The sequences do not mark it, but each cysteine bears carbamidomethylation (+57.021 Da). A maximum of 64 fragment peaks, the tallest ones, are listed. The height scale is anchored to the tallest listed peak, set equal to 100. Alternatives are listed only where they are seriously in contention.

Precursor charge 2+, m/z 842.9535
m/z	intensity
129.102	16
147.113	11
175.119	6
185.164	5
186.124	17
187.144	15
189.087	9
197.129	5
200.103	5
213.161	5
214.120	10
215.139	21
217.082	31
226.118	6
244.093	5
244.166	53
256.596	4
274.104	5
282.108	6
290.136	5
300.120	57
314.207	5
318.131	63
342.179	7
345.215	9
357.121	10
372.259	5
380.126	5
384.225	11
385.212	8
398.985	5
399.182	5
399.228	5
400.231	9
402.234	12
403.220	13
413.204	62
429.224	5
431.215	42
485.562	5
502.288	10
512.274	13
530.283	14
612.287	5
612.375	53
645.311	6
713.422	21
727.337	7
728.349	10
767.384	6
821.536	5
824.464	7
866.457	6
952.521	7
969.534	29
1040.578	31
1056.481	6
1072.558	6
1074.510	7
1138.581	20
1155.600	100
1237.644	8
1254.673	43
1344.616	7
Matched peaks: 147.113 -> y1 | 244.166 -> y2 | 345.215 -> y3 | 402.234 -> y4 | 612.375 -> y6 | 713.422 -> y7 | 969.534 -> y9 | 1040.578 -> y10 | 1155.600 -> y11 | 1254.673 -> y12 | 217.082 -> b2 | 318.131 -> b3 | 431.215 -> b4 | 530.283 -> b5 | 645.311 -> b6 | 129.102 -> y1-H2O | 384.225 -> y4-H2O | 385.212 -> y4-NH3 | 952.521 -> y9-NH3 | 1138.581 -> y11-NH3 | 1237.644 -> y12-NH3 | 300.120 -> b3-H2O | 413.204 -> b4-H2O | 512.274 -> b5-H2O | 1056.481 -> b10-NH3 | 189.087 -> a2 | 290.136 -> a3 | 403.220 -> a4 | 502.288 -> a5 | 185.164 -> internal-LV-CO | 187.144 -> internal-TL-CO | 197.129 -> internal-TL-H2O | 200.103 -> internal-AQ | 213.161 -> internal-LV | 215.139 -> internal-TL | 314.207 -> internal-TLV
Best hit: SETLVN(deam)AQQTPLGTPK
Estimated confidence: confident, 99%
Also possible: none
Mods: deamidation on N6; Molecular formula: C72H121N19O27; Monoisotopic mass: 1683.8679 Da; Mass error: +14.5 ppm; Share of listed intensity explained: 82%; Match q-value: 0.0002; Taxon: Mus musculus; Precursor neutral mass: 1683.892 Da; Residues the ladder does not order: S1-E2, P11-L12

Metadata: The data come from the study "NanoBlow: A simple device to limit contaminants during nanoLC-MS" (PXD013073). The analysed material came from Mus musculus. The sample: material: brain tryptic digest; dose: 100 ng peptide injected. Enzymatic digestion was performed using trypsin. The peptide ions were fragmented by HCD; the mass spectrometer was Q Exactive.